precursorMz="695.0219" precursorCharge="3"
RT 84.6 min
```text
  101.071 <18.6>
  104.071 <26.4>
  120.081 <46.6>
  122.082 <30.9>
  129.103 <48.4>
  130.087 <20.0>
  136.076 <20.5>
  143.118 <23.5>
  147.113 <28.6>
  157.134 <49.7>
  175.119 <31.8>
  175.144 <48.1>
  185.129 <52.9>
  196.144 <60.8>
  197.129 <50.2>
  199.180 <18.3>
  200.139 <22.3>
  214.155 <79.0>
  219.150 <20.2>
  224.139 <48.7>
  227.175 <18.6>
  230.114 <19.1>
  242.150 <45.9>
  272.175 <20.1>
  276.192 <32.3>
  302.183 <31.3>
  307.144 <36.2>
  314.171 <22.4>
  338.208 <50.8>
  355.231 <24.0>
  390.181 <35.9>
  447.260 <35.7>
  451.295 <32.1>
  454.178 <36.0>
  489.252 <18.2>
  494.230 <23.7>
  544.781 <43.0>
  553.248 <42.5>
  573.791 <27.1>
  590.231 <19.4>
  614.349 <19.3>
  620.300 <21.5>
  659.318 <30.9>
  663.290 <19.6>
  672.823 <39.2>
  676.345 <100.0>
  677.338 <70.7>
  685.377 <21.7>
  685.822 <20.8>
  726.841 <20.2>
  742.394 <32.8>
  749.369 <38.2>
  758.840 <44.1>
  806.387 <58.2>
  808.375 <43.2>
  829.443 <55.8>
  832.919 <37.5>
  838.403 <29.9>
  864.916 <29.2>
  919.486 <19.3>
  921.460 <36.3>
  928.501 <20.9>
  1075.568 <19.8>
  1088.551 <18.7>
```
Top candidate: QLILVGDHC(cam)QLGPVVM(ox)C(cam)K (99%)
Molecular formula: C89H151N25O26S3; Explained intensity: 45%; Cleavages seen: 12 of 17; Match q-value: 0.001; Protein: Regulator of nonsense transcripts 1 (UPF1, Q92900); Protein positions: 667-684; Protein's organism: Homo sapiens; Precursor neutral mass: 2082.044 Da; Residues whose order the peaks leave open: Q1-L2, G6-D7, H8-Q10, P13-V14
Peak labels: 214.155 a2 | 806.387 y7 | 338.208 b3-NH3 | 224.139 b2-H2O | 129.103 y1-H2O | 242.150 b2 | 758.840 y13 2+ | 808.375 y14 2+ | 553.248 y4 | 672.823 y11 2+ | 749.369 y6 | 832.919 y15-CH4SO 2+ | 921.460 y16 2+ | 307.144 y2 | 454.178 y3 | 390.181 y3-CH4SO | 742.394 y7-CH4SO | 451.295 b4-NH3 | 864.916 y15 2+ | 147.113 y1 | 573.791 b10-H2O 2+ | 355.231 b3 | 726.841 y13-CH4SO 2+ | 130.087 y1-NH3 | 919.486 y8 | 101.071 a1 | 489.252 y4-CH4SO

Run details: The sample was obtained from Homo sapiens. Recorded for this sample: material: CD4+ T helper cells (TH0 culture); treatment: UV crosslinking; extract: oligo-dT RNA interactome capture eluate, RNase treated. The peptides result from digestion with trypsin. Setup: Q Exactive HF, HCD.